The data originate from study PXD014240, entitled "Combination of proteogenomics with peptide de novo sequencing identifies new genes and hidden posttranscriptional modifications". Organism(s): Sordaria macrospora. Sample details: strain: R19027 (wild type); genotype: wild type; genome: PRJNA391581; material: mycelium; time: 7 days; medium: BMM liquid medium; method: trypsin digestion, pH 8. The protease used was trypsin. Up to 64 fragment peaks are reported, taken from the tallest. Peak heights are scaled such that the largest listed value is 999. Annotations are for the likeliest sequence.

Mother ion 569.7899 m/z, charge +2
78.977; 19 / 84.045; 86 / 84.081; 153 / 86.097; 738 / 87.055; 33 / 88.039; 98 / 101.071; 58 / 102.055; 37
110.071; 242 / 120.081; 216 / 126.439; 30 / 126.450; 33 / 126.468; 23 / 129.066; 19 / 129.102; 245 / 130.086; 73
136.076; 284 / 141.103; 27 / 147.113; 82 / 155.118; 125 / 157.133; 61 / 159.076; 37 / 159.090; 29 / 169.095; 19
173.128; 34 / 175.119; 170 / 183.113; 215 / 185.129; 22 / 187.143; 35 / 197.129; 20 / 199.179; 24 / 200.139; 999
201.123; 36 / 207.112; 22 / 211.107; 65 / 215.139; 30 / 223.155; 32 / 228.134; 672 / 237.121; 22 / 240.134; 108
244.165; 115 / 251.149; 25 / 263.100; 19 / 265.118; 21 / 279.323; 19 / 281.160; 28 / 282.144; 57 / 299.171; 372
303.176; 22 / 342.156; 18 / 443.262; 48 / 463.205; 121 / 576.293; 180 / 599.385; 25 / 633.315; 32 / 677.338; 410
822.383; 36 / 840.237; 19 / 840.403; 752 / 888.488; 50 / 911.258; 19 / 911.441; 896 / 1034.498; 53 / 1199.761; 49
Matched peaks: 200.139 is a2, 911.441 is y7, 840.403 is y6, 86.097 is Imm-L/I, 228.134 is b2, 677.338 is y5, 299.171 is b3, 136.076 is Imm-Y, 576.293 is y4, 175.119 is y1, 463.205 is y3, 84.045 is Imm-Q-NH3, 211.107 is b2-NH3, 157.133 is int LA-CO, 101.071 is Imm-Q, 282.144 is b3-NH3, 822.383 is y6-H2O, 187.143 is int TL-CO, 87.055 is a1, 215.139 is int TL, 281.160 is b3-H2O, 185.129 is int LA, 303.176 is y2, 265.118 is int YT, 197.129 is int TL-H2O
Candidates, best first:
1. NLAYTLC[Carbamidomethyl]QR | 99%
Mods: carbamidomethylation on C7
Source protein: Polyketide synthase protein (SMACR_07685, A0A8S8ZY07)
Precursor neutral mass: 1137.565 Da